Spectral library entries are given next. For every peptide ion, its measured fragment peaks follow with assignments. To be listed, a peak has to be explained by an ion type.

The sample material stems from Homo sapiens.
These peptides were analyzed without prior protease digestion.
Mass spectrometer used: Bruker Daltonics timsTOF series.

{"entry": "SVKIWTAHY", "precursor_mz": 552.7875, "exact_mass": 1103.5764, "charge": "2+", "masses": [319.139,320.137,390.164,428.279,491.218,496.224,544.288,659.289,677.299,758.455,768.423,772.370,786.448,790.381,900.472,901.434,906.452,918.477,923.516,1104.574], "heights": [215,44,188,275,208,159,55,71,792,96,81,53,210,999,53,127,73,825,65,549], "ion": ["y(2)","y(2) M+1","y(3)","b(4)","y(4)","int. WTAH","p-NH3^2","y(5)-H2O","y(5)","a(7)","b(7)-H2O","y(6)-H2O","b(7)","y(6)","y(7)-H2O","y(7)-NH3","b(8)-NH3","y(7)","b(8)","p"]}
Certainty: 99%

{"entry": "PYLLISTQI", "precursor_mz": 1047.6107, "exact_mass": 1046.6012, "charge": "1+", "masses": [261.120,374.201,390.233,459.294,487.284,572.378,600.365,687.393,770.430,787.472,916.514,1029.559], "heights": [138,726,145,189,994,302,999,530,339,245,219,228], "ion": ["b(2)","b(3)","int. YLL","a(4)","b(4)","a(5)","b(5)","b(6)","b(7)-H2O","y(7)","b(8)","p-H2O"]}
Certainty: 99%

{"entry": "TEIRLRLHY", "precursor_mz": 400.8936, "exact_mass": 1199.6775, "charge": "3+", "masses": [376.224,441.767,588.328,684.385,701.416,752.442,769.458,865.523,882.551,953.562,970.585,991.610,1001.594,1019.596,1081.624,1082.594,1099.630,1200.670], "heights": [80,68,60,47,113,41,312,208,82,80,633,735,128,723,80,277,999,702], "ion": ["b(6)-H2O^2","b(7)^2","y(4)","y(5)-NH3","y(5)","b(6)-NH3","b(6)","b(7)-NH3","b(7)","y(7)-NH3","y(7)","a(8)","b(8)-H2O","b(8)","y(8)-H2O","y(8)-NH3","y(8)","p"]}
Certainty: 99%

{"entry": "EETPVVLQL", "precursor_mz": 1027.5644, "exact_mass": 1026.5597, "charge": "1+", "masses": [296.190,341.213,360.137,409.273,439.178,537.337,538.252,556.259,627.337,637.316,655.321,668.427,750.391,752.439,768.409,878.444,896.473,1009.541], "heights": [129,109,88,216,140,239,561,306,228,398,975,467,248,113,999,114,267,92], "ion": ["int. PVV","int. VLQ","b(3)","int. PVVL","b(4)-H2O","int. PVVLQ","b(5)-H2O","b(5)","a(6)","b(6)-H2O","b(6)","y(6)","b(7)-H2O","y(7)-NH3","b(7)","b(8)-H2O","b(8)","p-H2O"]}
Certainty: 99%